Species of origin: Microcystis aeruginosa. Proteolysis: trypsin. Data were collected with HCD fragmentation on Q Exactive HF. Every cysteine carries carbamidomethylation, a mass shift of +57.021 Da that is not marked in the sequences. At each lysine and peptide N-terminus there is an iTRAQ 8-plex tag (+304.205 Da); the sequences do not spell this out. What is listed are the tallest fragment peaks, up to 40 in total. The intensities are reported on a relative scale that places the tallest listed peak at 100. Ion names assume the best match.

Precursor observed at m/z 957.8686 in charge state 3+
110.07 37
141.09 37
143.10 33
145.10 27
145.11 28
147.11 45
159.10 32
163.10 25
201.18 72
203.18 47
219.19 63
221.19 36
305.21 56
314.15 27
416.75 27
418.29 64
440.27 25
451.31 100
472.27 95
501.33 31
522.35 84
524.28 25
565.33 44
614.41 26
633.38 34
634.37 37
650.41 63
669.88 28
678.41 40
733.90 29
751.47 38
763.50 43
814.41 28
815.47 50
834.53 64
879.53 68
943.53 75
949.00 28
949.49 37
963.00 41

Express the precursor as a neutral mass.
Subtract 1.00728 from the m/z and multiply the result by 3: 2870.584 Da.

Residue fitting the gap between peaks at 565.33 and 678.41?
The peaks are 113.08 apart, matching leucine or isoleucine (L/I) with residue mass 113.08.

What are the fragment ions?
110.07 H immonium, 314.15 internal QGQ, 418.29 b1, 451.31 y1, 472.27 b5++, 501.33 b2-CH4SO, 522.35 y2, 524.28 internal PLGGAQ, 565.33 b2, 614.41 b3-CH4SO, 633.38 y3-NH3, 634.37 b9++, 650.41 y3, 669.88 b10++, 678.41 b3, 733.90 b11++, 751.47 b4-CH4SO, 763.50 y4, 815.47 b4, 834.53 y5, 879.53 b5-CH4SO, 943.53 b5, 963.00 b16++

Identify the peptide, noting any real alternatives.
IM(ox)IHQPLGGAQGQASDIAIQAK, very strong, 99%

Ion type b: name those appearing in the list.
b1, b2, b3, b4, b5, b9, b10, b11 and b16.

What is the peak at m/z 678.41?
m/z 678.41 represents b3, namely the first 3 residues (IMI), charge 1+.